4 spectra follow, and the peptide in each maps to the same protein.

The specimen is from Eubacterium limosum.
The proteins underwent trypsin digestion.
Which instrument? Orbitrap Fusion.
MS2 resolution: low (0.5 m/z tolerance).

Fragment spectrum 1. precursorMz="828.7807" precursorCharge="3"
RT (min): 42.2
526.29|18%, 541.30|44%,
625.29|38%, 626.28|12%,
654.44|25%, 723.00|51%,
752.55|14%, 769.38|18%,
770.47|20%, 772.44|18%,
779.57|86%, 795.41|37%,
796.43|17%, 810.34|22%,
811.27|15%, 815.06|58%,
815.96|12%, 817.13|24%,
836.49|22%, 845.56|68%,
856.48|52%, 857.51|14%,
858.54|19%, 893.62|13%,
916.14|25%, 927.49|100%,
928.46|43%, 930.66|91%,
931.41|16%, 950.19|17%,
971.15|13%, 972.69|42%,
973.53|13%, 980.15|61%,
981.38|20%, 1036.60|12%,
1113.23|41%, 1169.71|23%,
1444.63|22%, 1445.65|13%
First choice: DSPLIVGLGEGENYIASDIPAILK
Conf.: 0.99
Explained peaks: 526.29 -> b5 | 541.30 -> y5 | 625.29 -> b6 | 626.28 -> b6 13C | 654.44 -> y6 | 723.00 -> b14^2 | 752.55 -> y14^2 | 769.38 -> y7 | 770.47 -> b15-H2O^2 | 779.57 -> b15^2 | 795.41 -> b8 | 796.43 -> b8 13C | 815.06 -> b16^2 | 817.13 -> y15^2 | 836.49 -> y16-H2O^2 | 845.56 -> y16^2 | 856.48 -> y8 | 857.51 -> y8 13C | 858.54 -> b17^2 | 916.14 -> b18^2 | 927.49 -> y9 | 928.46 -> y9 13C | 930.66 -> y18^2 | 971.15 -> y19-H2O^2 | 972.69 -> b19^2 | 980.15 -> y19^2 | 1036.60 -> y20^2 | 1113.23 -> b22^2 | 1169.71 -> b23^2 | 1444.63 -> b14 | 1445.65 -> b14 13C

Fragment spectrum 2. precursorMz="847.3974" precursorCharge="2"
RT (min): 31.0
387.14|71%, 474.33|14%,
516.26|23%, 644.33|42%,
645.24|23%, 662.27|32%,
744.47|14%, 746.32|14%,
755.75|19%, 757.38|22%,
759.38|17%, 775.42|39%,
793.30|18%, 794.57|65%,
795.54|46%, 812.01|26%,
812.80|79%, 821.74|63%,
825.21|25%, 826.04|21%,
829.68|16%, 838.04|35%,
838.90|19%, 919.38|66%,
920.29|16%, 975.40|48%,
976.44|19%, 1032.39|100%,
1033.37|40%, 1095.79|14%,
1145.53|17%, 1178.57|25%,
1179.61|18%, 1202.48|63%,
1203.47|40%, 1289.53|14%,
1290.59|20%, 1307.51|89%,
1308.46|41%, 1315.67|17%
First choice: GSYALGILC[Carbamidomethyl]NEEPDR
Conf.: 0.99
Explained peaks: 387.14 -> y3 | 474.33 -> b5-H2O | 516.26 -> y4 | 644.33 -> b7-H2O | 645.24 -> y5 | 662.27 -> b7 | 757.38 -> b8-H2O | 759.38 -> y6 | 775.42 -> b8 | 838.04 -> prec-H2O^2 | 919.38 -> y7 | 920.29 -> y7 13C | 1032.39 -> y8 | 1033.37 -> y8 13C | 1145.53 -> y9 | 1178.57 -> b11 | 1179.61 -> b11 13C | 1202.48 -> y10 | 1203.47 -> y10 13C | 1289.53 -> b12-H2O | 1290.59 -> b12-NH3 | 1307.51 -> b12 | 1308.46 -> b12 13C | 1315.67 -> y11

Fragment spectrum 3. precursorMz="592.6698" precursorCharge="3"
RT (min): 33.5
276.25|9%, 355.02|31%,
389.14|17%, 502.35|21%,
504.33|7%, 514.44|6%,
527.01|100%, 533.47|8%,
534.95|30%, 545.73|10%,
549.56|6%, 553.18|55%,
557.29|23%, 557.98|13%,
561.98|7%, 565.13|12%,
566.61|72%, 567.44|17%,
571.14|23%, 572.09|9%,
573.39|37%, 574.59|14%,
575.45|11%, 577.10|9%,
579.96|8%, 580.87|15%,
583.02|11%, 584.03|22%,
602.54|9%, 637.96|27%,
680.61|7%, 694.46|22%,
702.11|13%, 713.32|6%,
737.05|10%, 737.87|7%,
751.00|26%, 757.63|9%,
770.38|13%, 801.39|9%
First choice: KVYLLDNDEIAILTR
Conf.: 0.99
Explained peaks: 276.25 -> y2 | 389.14 -> y3 | 502.35 -> y4 | 504.33 -> b4 | 545.73 -> b9^2 | 573.39 -> y5 | 574.59 -> y5 13C | 602.54 -> b10^2 | 637.96 -> b11^2 | 694.46 -> b12^2 | 751.00 -> b13^2 | 801.39 -> b14^2

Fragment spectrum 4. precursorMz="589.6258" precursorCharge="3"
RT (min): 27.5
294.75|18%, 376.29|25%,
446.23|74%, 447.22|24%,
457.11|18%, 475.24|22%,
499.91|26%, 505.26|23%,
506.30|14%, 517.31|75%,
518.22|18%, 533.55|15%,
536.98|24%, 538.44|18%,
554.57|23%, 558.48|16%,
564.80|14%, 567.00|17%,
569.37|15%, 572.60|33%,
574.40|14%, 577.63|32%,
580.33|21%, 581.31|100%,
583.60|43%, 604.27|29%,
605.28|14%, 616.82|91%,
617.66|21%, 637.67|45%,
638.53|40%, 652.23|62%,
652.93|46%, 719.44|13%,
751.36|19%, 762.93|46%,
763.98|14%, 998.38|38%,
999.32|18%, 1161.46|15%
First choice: EISYIHSDAYAAGELK
Conf.: 0.99
Explained peaks: 294.75 -> y6^2 | 376.29 -> y7^2 | 446.23 -> y4 | 447.22 -> y4 13C | 475.24 -> b4-H2O | 499.91 -> b9-H2O^2 | 517.31 -> y5 | 518.22 -> y5 13C | 581.31 -> y11^2 | 583.60 -> prec-H2O^3 | 616.82 -> b11-H2O^2 | 637.67 -> y12^2 | 652.23 -> b12-H2O^2 | 719.44 -> y13^2 | 751.36 -> y7 | 762.93 -> y14^2 | 1161.46 -> y11

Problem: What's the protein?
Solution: Glutamine--fructose-6-phosphate aminotransferase [isomerizing] (glmS, A0ABT5UNZ4).

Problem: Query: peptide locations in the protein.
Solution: GSYALGILCNEEPDR (155-169), DSPLIVGLGEGENYIASDIPAILK (176-199), KVYLLDNDEIAILTR (203-217), EISYIHSDAYAAGELK (488-503).

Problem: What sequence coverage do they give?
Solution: The peptides include 70 of the 608 residues of the protein (12%).